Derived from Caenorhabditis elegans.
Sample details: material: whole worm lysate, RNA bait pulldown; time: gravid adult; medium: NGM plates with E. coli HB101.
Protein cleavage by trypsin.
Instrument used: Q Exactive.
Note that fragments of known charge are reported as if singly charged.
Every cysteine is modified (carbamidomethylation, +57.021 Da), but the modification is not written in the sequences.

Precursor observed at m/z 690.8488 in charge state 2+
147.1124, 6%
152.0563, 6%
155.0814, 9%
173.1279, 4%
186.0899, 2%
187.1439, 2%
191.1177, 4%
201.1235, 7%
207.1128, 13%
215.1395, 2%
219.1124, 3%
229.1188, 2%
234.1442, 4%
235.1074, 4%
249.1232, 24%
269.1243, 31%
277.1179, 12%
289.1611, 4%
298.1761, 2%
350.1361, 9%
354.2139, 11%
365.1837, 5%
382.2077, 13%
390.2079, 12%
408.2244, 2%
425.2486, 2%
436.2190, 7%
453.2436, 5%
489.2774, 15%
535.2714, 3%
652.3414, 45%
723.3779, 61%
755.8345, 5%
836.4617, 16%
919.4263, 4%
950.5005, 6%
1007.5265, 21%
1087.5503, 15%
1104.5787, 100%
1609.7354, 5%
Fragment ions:
289.1611 y3
390.2079 y4
489.2774 y5
652.3414 y6
723.3779 y7
836.4617 y8
950.5005 y9
1007.5265 y10
1104.5787 y11
277.1179 b2
1087.5503 y11-NH3
249.1232 a2
155.0814 internal-PG
173.1279 internal-VT-CO
201.1235 internal-VT
207.1128 internal-AY-CO
235.1074 internal-AY
269.1243 internal-PGN
382.2077 internal-PGNL
453.2436 internal-PGNLA
Top candidate: FEPGNLAYVTGGR (confidence 99%)
Modified residues: none; Calculated monoisotopic mass: 1379.6834 Da; Precursor mass error: -0.2 ppm; Share of listed intensity explained: 83%; Bonds covered: 9 of 12; Precursor neutral mass: 1379.683 Da